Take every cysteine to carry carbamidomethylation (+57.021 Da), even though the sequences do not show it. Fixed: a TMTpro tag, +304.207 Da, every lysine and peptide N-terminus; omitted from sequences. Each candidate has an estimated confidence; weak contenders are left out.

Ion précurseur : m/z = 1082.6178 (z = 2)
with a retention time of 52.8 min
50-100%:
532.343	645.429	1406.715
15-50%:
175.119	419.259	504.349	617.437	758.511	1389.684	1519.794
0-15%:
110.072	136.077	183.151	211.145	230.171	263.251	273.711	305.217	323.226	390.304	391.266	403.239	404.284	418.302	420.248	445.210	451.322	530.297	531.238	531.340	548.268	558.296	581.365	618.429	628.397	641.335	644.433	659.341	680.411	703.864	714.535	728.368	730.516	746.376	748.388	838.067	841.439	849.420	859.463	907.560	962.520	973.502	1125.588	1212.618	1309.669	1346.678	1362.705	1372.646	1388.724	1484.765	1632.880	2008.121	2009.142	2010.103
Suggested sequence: NLIIPPSYLTSINQMR, probability 99%
Molecular formula: C91[13C]7H163N23[15N]2O27S
Theoretical neutral mass: 2163.2047 Da
Mass error: +7.6 ppm
Explained intensity: 80%
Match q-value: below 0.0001
Neutral mass: 2163.221 Da
Matched peaks: y1 at 175.119, y4 at 548.268, y6 at 748.388, y7 at 849.420, y8 at 962.520, y9 at 1125.588, y10 at 1212.618, y11 at 1309.669, y12 at 1406.715, y12^2+ at 703.864, y13 at 1519.794, y14 at 1632.880, b1 at 419.259, b2 at 532.343, b3 at 645.429, b4 at 758.511, y4-NH3 at 531.238, y12-H2O at 1388.724, y12-NH3 at 1389.684, b3-NH3 at 628.397, a1 at 391.266, a2 at 504.349, a3 at 617.437, a4 at 730.516, IP-CO internal at 183.151, IP internal at 211.145, PPSY internal at 445.210, PPSYL internal at 558.296, PPSYLT internal at 659.341, Y immonium at 136.077, cleaved tag at 305.217

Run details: The biological source of the sample is Mus musculus. Experimental condition: material: medial prefrontal cortex. Protein cleavage by trypsin. Acquisition instrument: Orbitrap Fusion Lumos.